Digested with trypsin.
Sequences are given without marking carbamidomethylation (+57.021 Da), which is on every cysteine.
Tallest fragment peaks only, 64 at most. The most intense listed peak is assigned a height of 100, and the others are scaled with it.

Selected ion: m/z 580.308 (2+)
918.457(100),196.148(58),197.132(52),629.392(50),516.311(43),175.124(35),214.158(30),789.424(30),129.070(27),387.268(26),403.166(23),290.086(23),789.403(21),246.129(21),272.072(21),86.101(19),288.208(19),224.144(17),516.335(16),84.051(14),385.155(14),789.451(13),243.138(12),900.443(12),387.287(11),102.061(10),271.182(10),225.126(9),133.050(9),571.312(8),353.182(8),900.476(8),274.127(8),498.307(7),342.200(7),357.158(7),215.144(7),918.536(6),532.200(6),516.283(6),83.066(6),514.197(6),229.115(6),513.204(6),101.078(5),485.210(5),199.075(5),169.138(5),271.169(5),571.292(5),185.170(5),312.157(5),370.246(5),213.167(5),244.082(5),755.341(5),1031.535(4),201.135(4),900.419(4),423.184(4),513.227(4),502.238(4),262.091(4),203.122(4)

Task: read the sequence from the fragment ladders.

The precursor ion (m/z 580.308, charge 2+) has a neutral mass of 1158.601 Da.

y series, reading in from the C-terminus, initial value water plus a proton (19.018):
y1 175.124: +156.106 = R
y2 288.208: +113.084 = L/I
y3 387.268: +99.060 = V
y4 516.311: +129.043 = E
y5 629.392: +113.081 = L/I
y6 789.424: +160.032 = C(+57.02)
y7 918.457: +129.033 = E
y8 1031.535: +113.078 = L/I
MH+ - last y ion: 128.07 = Q

Match = QIECIEVLR, mass (calc.) = 1158.607 Da. Telling L from I takes more than these masses.

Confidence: 0.99
Fragment assignments: {"175.12": "y1", "214.16": "a2", "224.14": "b2-H2O", "225.13": "b2-NH3", "229.12": "internal EV", "271.18": "y2-NH3", "288.21": "y2", "342.20": "internal IEV", "353.18": "b3-H2O", "370.25": "y3-NH3", "385.16": "internal IEC-H2O", "387.27": "y3", "403.17": "internal IEC", "498.31": "y4-H2O", "513.20": "b4-H2O", "514.20": "b4-NH3", "516.28": "y8++", "516.31": "y4", "532.20": "internal ECIE", "571.31": "p-H2O++", "629.39": "y5", "755.34": "b6-H2O", "789.42": "y6", "900.48": "y7-H2O", "918.46": "y7", "1031.54": "y8"}